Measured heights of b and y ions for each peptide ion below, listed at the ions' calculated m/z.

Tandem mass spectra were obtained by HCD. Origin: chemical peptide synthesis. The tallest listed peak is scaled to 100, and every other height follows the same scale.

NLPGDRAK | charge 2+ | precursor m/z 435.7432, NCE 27
228.134=16 = b2
322.180=54 = y6^2
374.251=2 = y3
378.722=2 = y7^2
546.299=5 = y5
643.352=100 = y6

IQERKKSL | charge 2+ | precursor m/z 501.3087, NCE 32
132.102=6 = y1
219.134=24 = y2
242.150=15 = b2
347.229=6 = y3
371.193=3 = b3
392.245=61 = b6^2
435.761=45 = b7^2
444.767=100 = y7^2
527.294=6 = b4
631.425=9 = y5
655.389=21 = b5
760.468=52 = y6
783.484=27 = b6
870.516=6 = b7
888.526=55 = y7

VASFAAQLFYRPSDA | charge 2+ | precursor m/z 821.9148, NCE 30
171.113=33 = b2
205.082=2 = y2
258.145=27 = b3
292.114=3 = y3
389.167=46 = y4
405.213=11 = b4
476.250=13 = b5
545.268=48 = y5
547.287=9 = b6
675.346=9 = b7
708.331=58 = y6
788.430=7 = b8
855.400=100 = y7
935.499=3 = b9
968.484=68 = y8
1096.542=61 = y9
1098.562=8 = b10
1167.579=75 = y10
1238.616=49 = y11
1254.663=26 = b11
1385.685=9 = y12
1472.717=13 = y13
1543.754=2 = y14

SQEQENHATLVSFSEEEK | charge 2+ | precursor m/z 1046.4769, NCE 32
147.113=20 = y1
216.098=35 = b2
276.155=35 = y2
345.140=18 = b3
405.198=25 = y3
473.199=10 = b4
513.218=2 = b9^2
534.241=20 = y4
569.760=8 = b10^2
602.242=15 = b5
619.294=5 = b11^2
621.273=58 = y5
662.810=5 = b12^2
688.838=8 = y12^2
716.285=5 = b6
745.860=2 = y13^2
768.341=25 = y6
810.381=5 = y14^2
853.344=40 = b7
855.373=100 = y7
874.410=12 = y15^2
924.381=43 = b8
938.932=20 = y16^2
954.441=43 = y8
1025.428=38 = b9
1067.526=27 = y9
1138.512=38 = b10
1168.573=50 = y10
1237.581=67 = b11
1239.610=55 = y11
1324.613=12 = b12
1376.669=32 = y12
1471.681=8 = b13
1490.712=22 = y13
1558.713=8 = b14
1619.755=10 = y14
1687.756=8 = b15
1816.798=10 = b16
1876.856=2 = y16
1945.841=2 = b17

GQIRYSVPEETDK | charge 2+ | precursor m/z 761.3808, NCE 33
147.113=29 = y1
186.087=11 = b2
262.140=33 = y2
363.187=30 = y3
455.272=7 = b4
492.230=19 = y4
618.336=4 = b5
621.273=5 = y5
668.841=2 = y11^2
705.368=11 = b6
718.325=60 = y6
804.436=100 = b7
817.394=5 = y7
901.489=3 = b8
904.426=5 = y8
1030.532=40 = b9
1067.489=5 = y9
1159.574=37 = b10
1260.622=8 = b11
1375.649=28 = b12